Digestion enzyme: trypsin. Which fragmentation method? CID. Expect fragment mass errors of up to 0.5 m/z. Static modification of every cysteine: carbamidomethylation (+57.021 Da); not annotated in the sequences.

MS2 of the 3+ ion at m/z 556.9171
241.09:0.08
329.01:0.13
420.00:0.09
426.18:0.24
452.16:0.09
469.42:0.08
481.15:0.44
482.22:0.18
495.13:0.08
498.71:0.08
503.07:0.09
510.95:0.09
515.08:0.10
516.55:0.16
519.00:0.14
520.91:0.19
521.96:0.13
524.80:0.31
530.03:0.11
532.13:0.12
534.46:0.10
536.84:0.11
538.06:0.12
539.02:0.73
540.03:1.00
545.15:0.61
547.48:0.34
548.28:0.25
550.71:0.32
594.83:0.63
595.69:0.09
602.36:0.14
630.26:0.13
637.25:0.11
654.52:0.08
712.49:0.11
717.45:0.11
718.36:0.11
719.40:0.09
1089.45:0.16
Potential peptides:
  ALDGDMATDAAGVPMPH (80%)
Observed mass: 1667.729 Da
Peak assignments: 594.83 = b13 2+; 545.15 = b12 2+; 481.15 = y4; 524.80 = y11-H2O 2+; 482.22 = y4 iso1; 516.55 = b11 2+; 1089.45 = b12; 637.25 = y6; 498.71 = y10 2+; 241.09 = y4 2+